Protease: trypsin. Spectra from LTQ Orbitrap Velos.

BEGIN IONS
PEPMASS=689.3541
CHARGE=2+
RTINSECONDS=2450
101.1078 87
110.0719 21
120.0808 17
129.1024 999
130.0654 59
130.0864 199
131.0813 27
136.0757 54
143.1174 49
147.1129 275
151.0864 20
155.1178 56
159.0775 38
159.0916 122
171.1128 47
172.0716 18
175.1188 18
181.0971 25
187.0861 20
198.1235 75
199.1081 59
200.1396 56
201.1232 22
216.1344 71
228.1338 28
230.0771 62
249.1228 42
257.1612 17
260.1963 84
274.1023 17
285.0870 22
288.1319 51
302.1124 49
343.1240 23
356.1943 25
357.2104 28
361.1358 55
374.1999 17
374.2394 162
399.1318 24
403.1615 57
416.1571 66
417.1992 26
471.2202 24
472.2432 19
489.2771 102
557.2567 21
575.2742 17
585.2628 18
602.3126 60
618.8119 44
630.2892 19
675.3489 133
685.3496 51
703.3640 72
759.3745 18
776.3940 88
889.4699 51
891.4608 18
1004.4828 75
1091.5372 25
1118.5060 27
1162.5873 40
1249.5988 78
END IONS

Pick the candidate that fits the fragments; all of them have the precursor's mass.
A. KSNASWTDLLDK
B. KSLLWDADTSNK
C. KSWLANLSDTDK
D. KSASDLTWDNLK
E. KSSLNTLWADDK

Choice D, KSASDLTWDNLK. The b and y ion matches total 4 for A, 4 for B, 4 for C, 15 for D and 4 for E.

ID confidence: 99%
Peak annotations: 101.11 [a1] | 129.10 [y1-H2O] | 130.09 [y1-NH3] | 131.08 [internal SA-CO] | 147.11 [y1] | 159.08 [internal SA] | 159.09 [Imm-W] | 198.12 [b2-H2O] | 199.11 [b2-NH3] | 200.14 [internal NL-CO] | 216.13 [b2] | 228.13 [internal NL] | 230.08 [internal DN] | 260.20 [y2] | 274.10 [internal ASD] | 288.13 [internal TW] | 302.11 [internal WD] | 356.19 [b4-H2O] | 357.21 [y3-NH3] | 361.14 [internal SASD] | 374.20 [b4] | 374.24 [y3] | 403.16 [internal TWD] | 416.16 [internal WDN] | 417.20 [internal SDLT] | 471.22 [b5-H2O] | 472.24 [y4-NH3] | 602.31 [b6] | 675.35 [y5] | 685.35 [b7-H2O] | 703.36 [b7] | 759.37 [y6-NH3] | 776.39 [y6] | 889.47 [y7] | 1004.48 [b9] | 1091.54 [y9] | 1118.51 [b10] | 1162.59 [y10] | 1249.60 [y11]